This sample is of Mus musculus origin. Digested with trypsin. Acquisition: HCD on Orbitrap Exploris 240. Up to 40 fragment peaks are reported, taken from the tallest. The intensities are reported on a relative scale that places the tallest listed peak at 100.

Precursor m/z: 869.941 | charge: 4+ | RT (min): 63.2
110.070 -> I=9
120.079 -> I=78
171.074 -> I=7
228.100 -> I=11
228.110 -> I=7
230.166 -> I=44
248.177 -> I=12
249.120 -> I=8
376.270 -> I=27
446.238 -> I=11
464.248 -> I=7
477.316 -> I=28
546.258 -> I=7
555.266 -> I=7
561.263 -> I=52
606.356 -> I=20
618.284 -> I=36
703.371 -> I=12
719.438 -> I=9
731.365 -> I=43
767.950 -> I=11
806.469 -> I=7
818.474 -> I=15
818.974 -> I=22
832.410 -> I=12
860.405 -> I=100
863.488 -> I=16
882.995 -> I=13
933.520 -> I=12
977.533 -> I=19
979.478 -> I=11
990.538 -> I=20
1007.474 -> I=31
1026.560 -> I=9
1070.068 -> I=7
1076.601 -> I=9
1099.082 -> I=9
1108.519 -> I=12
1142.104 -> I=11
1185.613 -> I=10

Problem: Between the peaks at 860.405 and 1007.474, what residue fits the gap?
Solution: Here the gap is 147.069, a match for phenylalanine (F) with its residue mass of 147.068.

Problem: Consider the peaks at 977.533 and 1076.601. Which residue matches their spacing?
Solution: It works out to 99.068, which fits valine (V) (residue mass 99.068).

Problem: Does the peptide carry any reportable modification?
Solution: Yes - a TMT 6/10/11-plex tag on the N-terminus, deamidation on N3, a TMT 6/10/11-plex tag on K19 and a TMT 6/10/11-plex tag on K27.

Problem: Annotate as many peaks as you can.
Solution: imm F 120.079 | whole tag 230.166 | internal FT 249.120 | y1+ 376.270 | b2+ 446.238 | y2+ 477.316 | b3+ 561.263 | y3+ 606.356 | b4+ 618.284 | a5+ 703.371 | y4+ 719.438 | b5+ 731.365 | y10++ 767.950 | y5+ 806.469 | y11++ 818.474 | y11++ iso1 818.974 | a6+ 832.410 | b6+ 860.405 | y6+ 863.488 | y12++ 882.995 | y13++ 933.520 | y7+ 977.533 | a7+ 979.478 | y14++ 990.538 | b7+ 1007.474 | y8+ 1076.601 | b8+ 1108.519

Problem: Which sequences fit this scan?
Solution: (tmt)-SEN(deam)GLEFTSSGSANTETTK(tmt)VNGSLETK(tmt) 99%

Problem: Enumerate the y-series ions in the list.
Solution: y1, y2, y3, y4, y5, y6, y7, y8, y10, y11, y12, y13 and y14.